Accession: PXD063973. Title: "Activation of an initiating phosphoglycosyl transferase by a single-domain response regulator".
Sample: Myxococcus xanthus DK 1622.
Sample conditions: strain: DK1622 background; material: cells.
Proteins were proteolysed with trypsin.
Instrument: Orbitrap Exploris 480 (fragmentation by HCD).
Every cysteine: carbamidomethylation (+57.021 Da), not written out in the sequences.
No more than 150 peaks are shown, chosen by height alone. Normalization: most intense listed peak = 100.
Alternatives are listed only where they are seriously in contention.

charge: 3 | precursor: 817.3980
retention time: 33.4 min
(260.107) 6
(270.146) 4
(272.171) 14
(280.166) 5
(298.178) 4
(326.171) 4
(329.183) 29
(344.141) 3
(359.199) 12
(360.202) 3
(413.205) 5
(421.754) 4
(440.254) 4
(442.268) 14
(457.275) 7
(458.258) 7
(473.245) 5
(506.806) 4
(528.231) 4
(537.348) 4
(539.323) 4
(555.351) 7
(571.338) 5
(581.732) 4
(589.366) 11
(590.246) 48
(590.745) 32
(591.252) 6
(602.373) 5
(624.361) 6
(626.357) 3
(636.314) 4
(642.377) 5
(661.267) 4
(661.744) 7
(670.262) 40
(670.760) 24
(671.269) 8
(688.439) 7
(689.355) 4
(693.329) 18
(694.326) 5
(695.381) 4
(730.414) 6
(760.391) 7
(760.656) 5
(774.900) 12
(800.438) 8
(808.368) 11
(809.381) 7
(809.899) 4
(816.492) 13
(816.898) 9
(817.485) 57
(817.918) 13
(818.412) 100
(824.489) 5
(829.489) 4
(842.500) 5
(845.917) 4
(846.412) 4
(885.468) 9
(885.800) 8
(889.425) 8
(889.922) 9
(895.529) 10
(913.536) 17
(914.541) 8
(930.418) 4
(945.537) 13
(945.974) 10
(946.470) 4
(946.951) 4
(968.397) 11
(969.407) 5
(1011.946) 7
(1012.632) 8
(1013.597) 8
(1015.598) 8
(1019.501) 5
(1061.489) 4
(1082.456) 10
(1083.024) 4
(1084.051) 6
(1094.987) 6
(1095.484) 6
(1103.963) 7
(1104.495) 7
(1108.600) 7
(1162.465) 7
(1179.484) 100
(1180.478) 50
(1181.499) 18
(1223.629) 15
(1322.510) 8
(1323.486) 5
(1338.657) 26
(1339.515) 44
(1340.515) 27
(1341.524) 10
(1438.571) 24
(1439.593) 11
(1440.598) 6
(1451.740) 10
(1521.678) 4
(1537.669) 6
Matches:
- SQLLLSSLAVVCPNCDGYNSPR - 0.99
PTMs: only the fixed ones
Formula: C103H168N30O35S2
Theoretical neutral mass: 2449.1730 Da
Precursor mass error: -0.3 ppm
Bond coverage: 16 of 21
Protein match: FHA domain protein (MXAN_3203, Q1D7G9)
Location: 13-34
Protein's organism: Myxococcus xanthus
Observed mass: 2449.172 Da
Termini: one end was not made by the enzyme
Residues the ladder does not order: S1-L3, S7-L8, P13-N14, P21-R22
Annotated peaks: 272.171 [y2], 359.199 [y3], 473.245 [y4], 636.314 [y5], 693.329 [y6], 808.368 [y7], 968.397 [y8], 1179.484 [y10], 590.246 [y10++], 1339.515 [y11], 670.262 [y11++], 1438.571 [y12], 1537.669 [y13], 1061.489 [y19++], 329.183 [b3], 442.268 [b4], 555.351 [b5], 642.377 [b6], 842.500 [b8], 913.536 [b9], 1162.465 [y10-NH3], 581.732 [y10-NH3++], 1322.510 [y11-NH3], 661.267 [y11-H2O++], 661.744 [y11-NH3++], 537.348 [b5-H2O], 624.361 [b6-H2O], 824.489 [b8-H2O], 895.529 [b9-H2O], 260.107 [int. VC], 360.202 [y3 13C], 590.745 [y10++ 13C], 591.252 [y10++ 13C2], 670.760 [y11++ 13C], 694.326 [y6 13C], 914.541 [b9 13C], 969.407 [y8 13C], 1180.478 [y10 13C], 1340.515 [y11 13C], 1341.524 [y11 13C2]